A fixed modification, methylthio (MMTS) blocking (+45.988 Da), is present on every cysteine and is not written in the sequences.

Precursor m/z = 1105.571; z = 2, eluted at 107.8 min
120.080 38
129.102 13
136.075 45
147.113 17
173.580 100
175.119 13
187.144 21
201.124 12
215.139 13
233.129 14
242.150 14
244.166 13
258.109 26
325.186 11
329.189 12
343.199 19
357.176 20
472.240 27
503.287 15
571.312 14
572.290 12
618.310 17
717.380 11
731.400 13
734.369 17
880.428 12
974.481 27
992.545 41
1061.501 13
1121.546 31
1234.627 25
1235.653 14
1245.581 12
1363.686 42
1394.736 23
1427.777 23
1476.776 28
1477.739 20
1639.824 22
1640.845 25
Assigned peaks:
y1+: 147.113
y4+: 503.287
y5+: 618.310
y6+: 731.400
y8+: 974.481
y9+: 1121.546
y10+: 1234.627
y11+: 1363.686
y12+: 1476.776
y13+: 1639.824
b2+: 215.139
b3+: 343.199
b4+: 472.240
b5+: 571.312
b6+: 734.369
y1-H2O+: 129.102
b3-H2O+: 325.186
a2+: 187.144
int. LQ: 242.150
int. QE: 258.109
int. QEV: 357.176
imm. F: 120.080
imm. Y: 136.075
Assignment: TLQEVYIELFDQIDENLK, 90%
Modified residues: none | Molecular formula: C100H156N22O34 | Theoretical neutral mass: 2209.1154 Da | Matched intensity: 58% | Termini: one end was not made by the enzyme | Order not shown by the fragments: T1-L2, D11-Q12, E15-L17

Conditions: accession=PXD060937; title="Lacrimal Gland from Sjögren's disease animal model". Material from Mus musculus was analysed. Conditions of this sample: material: lacrimal gland; strain: NOR/LtJ (NOD-derived); health: Sjögren's disease model (dry eye); time: 38 weeks of age; extract: urea lysate, S-Trap tryptic digest. Protease used: trypsin. Spectra were acquired by HCD fragmentation; the instrument was Orbitrap Fusion ETD.